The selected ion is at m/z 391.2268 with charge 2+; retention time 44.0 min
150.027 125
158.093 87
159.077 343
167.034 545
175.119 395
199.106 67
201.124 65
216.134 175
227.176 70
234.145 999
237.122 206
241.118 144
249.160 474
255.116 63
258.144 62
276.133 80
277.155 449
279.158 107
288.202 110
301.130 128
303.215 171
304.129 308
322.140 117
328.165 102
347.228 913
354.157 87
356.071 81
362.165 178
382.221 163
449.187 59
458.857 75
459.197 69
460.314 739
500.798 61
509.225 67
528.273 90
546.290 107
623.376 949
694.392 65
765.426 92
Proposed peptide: GTYLLSK
Probability: 98%
Other candidates: none
Mods: none
Formula: C36H60N8O11
Monoisotopic mass: 780.4382 Da
Precursor error: +1.1 ppm
Matched intensity: 63%
Bonds covered: 4 of 6
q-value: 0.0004
Protein: Dihydroorotate dehydrogenase B (NAD(+)), electron transfer subunit homolog (aq_1305, O67329)
Peak identities: y2 at 234.15 | y5 at 623.38 | y3 at 347.23 | y4 at 460.31 | internal YL-CO at 249.16 | internal YL at 277.16 | b2 at 159.08 | b3-H2O at 304.13 | y2-H2O at 216.13 | precursor-H2O^2+ at 382.22 | b3 at 322.14 | internal LL at 227.18 | internal LS at 201.12

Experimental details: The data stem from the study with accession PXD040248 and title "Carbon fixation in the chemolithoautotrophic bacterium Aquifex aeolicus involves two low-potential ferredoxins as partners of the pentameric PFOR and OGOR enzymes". Origin (species): Aquifex aeolicus. Recorded for this sample: strain: VF5; material: cells; medium: SME mineral medium with H2/CO2 and thiosulfate; time: late exponential phase; extract: soluble fraction. Proteolysis was carried out with trypsin. Spectra were recorded on Q Exactive using HCD fragmentation.